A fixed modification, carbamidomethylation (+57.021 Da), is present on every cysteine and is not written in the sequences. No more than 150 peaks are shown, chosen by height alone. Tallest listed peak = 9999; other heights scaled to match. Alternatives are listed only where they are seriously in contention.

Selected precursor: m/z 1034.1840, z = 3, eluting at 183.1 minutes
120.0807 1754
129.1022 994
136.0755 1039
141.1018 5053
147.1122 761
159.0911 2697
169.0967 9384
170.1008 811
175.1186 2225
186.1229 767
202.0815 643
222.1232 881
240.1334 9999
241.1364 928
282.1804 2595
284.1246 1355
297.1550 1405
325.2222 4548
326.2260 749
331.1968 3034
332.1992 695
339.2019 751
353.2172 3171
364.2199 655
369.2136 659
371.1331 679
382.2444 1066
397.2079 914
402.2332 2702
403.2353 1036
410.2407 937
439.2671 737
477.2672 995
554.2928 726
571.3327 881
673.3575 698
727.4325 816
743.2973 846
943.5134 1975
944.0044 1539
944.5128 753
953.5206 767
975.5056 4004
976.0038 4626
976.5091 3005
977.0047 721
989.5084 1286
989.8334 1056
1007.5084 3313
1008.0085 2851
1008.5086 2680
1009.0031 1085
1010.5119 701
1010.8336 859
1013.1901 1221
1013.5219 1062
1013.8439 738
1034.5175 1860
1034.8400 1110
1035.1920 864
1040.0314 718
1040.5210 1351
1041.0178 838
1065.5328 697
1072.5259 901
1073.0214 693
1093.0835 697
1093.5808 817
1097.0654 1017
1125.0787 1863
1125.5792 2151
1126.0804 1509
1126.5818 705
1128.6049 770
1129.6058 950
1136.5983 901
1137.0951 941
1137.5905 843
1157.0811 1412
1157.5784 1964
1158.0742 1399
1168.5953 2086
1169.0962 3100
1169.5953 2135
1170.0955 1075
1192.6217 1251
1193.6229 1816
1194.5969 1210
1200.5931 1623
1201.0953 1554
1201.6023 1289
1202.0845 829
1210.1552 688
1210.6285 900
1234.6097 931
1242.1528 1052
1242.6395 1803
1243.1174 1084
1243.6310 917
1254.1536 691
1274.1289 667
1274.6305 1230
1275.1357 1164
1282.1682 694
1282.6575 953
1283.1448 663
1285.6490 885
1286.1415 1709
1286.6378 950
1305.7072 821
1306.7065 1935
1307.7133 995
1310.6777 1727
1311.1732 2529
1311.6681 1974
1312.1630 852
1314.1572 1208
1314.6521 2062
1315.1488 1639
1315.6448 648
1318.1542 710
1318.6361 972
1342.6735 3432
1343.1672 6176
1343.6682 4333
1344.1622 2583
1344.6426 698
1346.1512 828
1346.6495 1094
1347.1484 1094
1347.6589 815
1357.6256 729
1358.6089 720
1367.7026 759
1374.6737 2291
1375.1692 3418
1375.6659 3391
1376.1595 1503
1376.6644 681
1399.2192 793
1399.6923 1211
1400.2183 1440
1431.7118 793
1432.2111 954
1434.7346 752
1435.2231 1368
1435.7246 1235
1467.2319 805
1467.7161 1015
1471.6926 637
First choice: APALGGSFSGLEPM[+15.9949]GLLWAM[+15.9949]EPERPLWR - 90%
Formula: C141H214N36O39S2 | Theoretical neutral mass: 3099.5310 Da | Bonds covered: 12 of 27 | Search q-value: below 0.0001 | From protein: Acyl-coenzyme A thioesterase 2, mitochondrial (Acot2, Q9QYR9) | Position in protein: 106-133 | Organism: Mus musculus | Neutral mass: 3099.530 Da
Ion assignments: b(3) at 240.1334 | b(2) at 169.0967 | a(2) at 141.1018 | y(16)-CH4SO++ isotope at 976.0038 | a(4) at 325.2222 | y(16)-CH4SO++ at 975.5056 | y(24)++ isotope at 1375.1692 | y(24)++ 2nd isotope at 1375.6659 | y(16)++ at 1007.5084 | b(4) at 353.2172 | y(20)-CH4SO++ isotope at 1169.0962 | y(16)-CH4SO++ 2nd isotope at 976.5091 | y(16)++ isotope at 1008.0085 | W immonium at 159.0911 | y(16)++ 2nd isotope at 1008.5086 | internal-PAL at 282.1804 | y(24)++ at 1374.6737 | y(1) at 175.1186 | y(19)-CH4SO++ isotope at 1125.5792 | y(20)-CH4SO++ 2nd isotope at 1169.5953 | y(20)-CH4SO++ at 1168.5953 | y(23)-CH4SO++ isotope at 1314.6521 | y(19)++ isotope at 1157.5784 | y(19)-CH4SO++ at 1125.0787 | F immonium at 120.0807 | y(23)-CH4SO++ 2nd isotope at 1315.1488 | y(20)++ at 1200.5931 | y(20)++ isotope at 1201.0953 | y(19)-CH4SO++ 2nd isotope at 1126.0804 | y(24)++ 3rd isotope at 1376.1595 | y(19)++ at 1157.0811 | y(19)++ 2nd isotope at 1158.0742 | y(20)++ 2nd isotope at 1201.6023 | y(21)++ isotope at 1274.6305 | y(23)-CH4SO++ at 1314.1572 | y(21)++ 2nd isotope at 1275.1357 | y(23)++ isotope at 1346.6495 | y(23)++ 2nd isotope at 1347.1484 | y(16)++ 3rd isotope at 1009.0031 | y(20)-CH4SO++ 3rd isotope at 1170.0955 | a(5) at 382.2444 | y(7)++ at 477.2672 | b(5) at 410.2407 | b(3) isotope at 241.1364 | internal-GLEP at 397.2079 | b(3)-H2O at 222.1232 | y(4) at 571.3327 | y(23)++ at 1346.1512 | y(5) at 727.4325 | y(23)++ 3rd isotope at 1347.6589 | b(2) isotope at 170.1008 | y(7) at 953.5206 | internal-PALG at 339.2019 | a(4) isotope at 326.2260 | b(7) at 554.2928 | y(16)-CH4SO++ 3rd isotope at 977.0047 | y(19)-CH4SO++ 3rd isotope at 1126.5818 | y(8)-NH3 at 1065.5328 | y(21)++ at 1274.1289 | y(5)++ at 364.2199 | y(23)-CH4SO++ 3rd isotope at 1315.6448 | internal-GGS at 202.0815

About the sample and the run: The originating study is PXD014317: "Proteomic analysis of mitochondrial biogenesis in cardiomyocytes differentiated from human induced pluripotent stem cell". The study covers Homo sapiens and Mus musculus. Sample details: material: heart; time: adult (90 days); extract: mitochondria-enriched protein extract. Proteins were proteolysed with trypsin. Instrument of acquisition: Q Exactive.